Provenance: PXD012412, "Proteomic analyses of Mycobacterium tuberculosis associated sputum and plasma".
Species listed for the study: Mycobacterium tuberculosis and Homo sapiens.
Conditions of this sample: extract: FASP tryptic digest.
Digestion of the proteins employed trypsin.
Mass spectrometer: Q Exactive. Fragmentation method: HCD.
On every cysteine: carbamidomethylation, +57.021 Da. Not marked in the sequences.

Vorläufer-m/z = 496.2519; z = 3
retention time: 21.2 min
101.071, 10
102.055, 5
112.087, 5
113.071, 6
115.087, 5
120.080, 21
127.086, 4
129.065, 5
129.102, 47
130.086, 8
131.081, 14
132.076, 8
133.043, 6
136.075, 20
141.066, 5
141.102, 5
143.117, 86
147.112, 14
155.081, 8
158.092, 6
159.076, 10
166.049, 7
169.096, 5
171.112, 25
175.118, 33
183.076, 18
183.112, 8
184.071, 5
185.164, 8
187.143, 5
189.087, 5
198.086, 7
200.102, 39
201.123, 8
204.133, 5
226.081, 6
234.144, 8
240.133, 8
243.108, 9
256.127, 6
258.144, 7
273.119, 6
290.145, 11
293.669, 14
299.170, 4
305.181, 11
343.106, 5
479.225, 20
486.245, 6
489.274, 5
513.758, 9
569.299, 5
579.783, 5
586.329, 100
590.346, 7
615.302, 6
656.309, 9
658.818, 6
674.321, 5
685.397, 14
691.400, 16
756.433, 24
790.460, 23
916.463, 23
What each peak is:
y1	175.118
y2	290.145
y4	489.274
y5	586.329
y5²⁺	293.669
y6	685.397
y7	756.433
y8	916.463
y10²⁺	579.783
y11²⁺	615.302
y12²⁺	658.818
b2	171.112
b3	258.144
y1-NH3	158.092
y2-NH3	273.119
y5-NH3	569.299
y9-H2O²⁺	513.758
b3-H2O	240.133
a2	143.117
int SA-CO	131.081
int SA-H2O	141.066
int PA-CO	141.102
int SA	159.076
int PA	169.096
int LS-H2O	183.112
int LS	201.123
int NQ	243.108
imm. Q	101.071
imm. R-NH3	112.087
imm. C(cam)	133.043
First choice: GLSANQCAVPAKDR (confidence 0.99)
Calculated monoisotopic mass: 1485.7358 Da
Bonds covered: 10 of 13
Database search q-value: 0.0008
Neutral mass: 1485.734 Da